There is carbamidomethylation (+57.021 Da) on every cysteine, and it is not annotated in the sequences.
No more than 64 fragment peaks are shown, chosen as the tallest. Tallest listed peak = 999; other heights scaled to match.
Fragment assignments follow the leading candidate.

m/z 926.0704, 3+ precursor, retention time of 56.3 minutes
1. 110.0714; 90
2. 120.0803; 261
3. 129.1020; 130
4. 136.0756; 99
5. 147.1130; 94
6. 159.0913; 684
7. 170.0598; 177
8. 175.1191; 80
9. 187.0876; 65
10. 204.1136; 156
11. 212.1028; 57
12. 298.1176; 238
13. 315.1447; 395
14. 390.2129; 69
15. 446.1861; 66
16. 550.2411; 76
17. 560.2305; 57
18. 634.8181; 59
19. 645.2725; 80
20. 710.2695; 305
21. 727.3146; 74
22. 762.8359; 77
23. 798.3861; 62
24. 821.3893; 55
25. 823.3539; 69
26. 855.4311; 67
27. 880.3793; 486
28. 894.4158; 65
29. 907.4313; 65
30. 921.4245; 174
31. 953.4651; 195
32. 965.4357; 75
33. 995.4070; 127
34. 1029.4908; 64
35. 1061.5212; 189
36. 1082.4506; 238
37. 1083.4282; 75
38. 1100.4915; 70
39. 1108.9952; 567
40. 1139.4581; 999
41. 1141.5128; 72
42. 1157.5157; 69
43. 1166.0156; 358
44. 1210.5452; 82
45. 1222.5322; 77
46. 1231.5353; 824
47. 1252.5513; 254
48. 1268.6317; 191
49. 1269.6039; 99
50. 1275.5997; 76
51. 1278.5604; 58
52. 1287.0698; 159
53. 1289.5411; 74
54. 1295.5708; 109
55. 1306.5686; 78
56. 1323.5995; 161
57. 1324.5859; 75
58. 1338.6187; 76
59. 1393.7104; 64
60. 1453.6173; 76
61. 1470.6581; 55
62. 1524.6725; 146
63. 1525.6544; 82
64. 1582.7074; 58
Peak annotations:
mz,ion
120.0803,immonium F
136.0756,immonium Y
159.0913,immonium W
175.1191,y1
212.1028,NP internal
298.1176,b2-NH3
315.1447,b2
390.2129,y3
446.1861,b3
550.2411,y4
560.2305,b4
645.2725,b11-NH3++
710.2695,y5
727.3146,b12++
762.8359,b13++
823.3539,y6
880.3793,y7
921.4245,y17++
995.4070,y8
1082.4506,y9
1100.4915,y20-NH3++
1108.9952,y20++
1139.4581,y10
1157.5157,y21-NH3++
1166.0156,y21++
1222.5322,y22-H2O++
1231.5353,y22++
1252.5513,y11
1287.0698,y23-NH3++
1289.5411,b11-NH3
1295.5708,y23++
1306.5686,b11
1323.5995,y12
1453.6173,b12
1470.6581,y13
1524.6725,b13
Possible peptides:
* WQMNPYDRGSAFAIGSDGLCCQSR - 0.99
Molecular formula: C116H174N36O38S3
Backbone bonds with an ion: 17 of 23
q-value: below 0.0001
Stretches of unproven order: P5-D7, R8-A11, Q22-S23

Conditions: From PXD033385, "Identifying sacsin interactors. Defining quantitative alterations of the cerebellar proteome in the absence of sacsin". Species in the dataset: Homo sapiens and Mus musculus. Enzymatic digestion was performed using trypsin. The fragmentation method was HCD.